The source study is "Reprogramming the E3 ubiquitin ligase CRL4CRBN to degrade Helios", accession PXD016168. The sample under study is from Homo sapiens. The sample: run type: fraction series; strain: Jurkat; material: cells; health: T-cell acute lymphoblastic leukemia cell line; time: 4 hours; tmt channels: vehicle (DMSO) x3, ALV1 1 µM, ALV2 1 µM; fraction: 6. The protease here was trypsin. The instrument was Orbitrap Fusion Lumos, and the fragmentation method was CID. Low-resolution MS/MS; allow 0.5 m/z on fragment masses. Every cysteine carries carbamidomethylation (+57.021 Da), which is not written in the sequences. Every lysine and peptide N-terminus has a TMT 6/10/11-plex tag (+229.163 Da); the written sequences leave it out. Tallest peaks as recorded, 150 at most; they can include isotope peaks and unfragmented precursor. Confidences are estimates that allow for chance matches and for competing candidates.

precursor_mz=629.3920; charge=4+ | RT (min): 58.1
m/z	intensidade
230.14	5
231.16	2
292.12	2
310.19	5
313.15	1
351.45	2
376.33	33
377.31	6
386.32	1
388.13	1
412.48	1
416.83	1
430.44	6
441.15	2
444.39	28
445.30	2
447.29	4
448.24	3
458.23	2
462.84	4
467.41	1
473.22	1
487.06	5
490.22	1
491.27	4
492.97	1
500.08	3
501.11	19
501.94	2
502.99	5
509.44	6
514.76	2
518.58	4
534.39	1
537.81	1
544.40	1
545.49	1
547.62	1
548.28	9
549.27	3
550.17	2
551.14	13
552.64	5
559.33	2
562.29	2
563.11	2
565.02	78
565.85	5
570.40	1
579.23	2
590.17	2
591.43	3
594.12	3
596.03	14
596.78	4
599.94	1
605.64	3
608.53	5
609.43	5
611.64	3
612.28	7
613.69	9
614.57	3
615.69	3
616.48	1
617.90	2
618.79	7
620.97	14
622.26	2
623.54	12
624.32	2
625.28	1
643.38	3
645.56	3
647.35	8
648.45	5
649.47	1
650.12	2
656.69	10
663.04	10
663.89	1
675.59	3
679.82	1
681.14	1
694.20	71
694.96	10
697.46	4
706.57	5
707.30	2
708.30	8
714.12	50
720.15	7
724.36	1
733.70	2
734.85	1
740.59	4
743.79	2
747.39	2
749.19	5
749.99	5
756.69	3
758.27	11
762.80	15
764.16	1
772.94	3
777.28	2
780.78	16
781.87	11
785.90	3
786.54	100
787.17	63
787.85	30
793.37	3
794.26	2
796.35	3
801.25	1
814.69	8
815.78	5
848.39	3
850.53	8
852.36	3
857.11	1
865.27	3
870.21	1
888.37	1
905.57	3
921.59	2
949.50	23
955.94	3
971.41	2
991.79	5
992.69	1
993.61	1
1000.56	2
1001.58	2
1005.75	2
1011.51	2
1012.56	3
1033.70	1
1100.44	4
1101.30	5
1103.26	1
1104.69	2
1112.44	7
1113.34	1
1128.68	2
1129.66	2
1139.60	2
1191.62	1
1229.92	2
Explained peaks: {"565.02": "b7++", "694.20": "y9++", "714.12": "b15+++", "376.33": "y1", "444.39": "b5++", "501.11": "b6++", "596.03": "y7++", "623.54": "b12+++", "758.27": "y10++ or b4", "663.04": "b9++", "656.69": "b13+++", "548.28": "y3", "613.69": "b8++", "814.69": "y11++", "647.35": "y4", "377.31": "y1 isotope", "491.27": "y2", "645.56": "y8++", "549.27": "y3 isotope", "1128.68": "b7"}
Peptide call: GKGGEIQPVSVKVGDK
Probability: 99%
Other candidates: none in contention
Calculated monoisotopic mass: 2513.5352 Da
Error: +1.4 ppm
Intensity explained: 38%
Bonds covered: 9 of 15
Protein's organism: Homo sapiens
Precursor neutral mass: 2513.539 Da
Order not shown by the fragments: G1-E5, S10-K12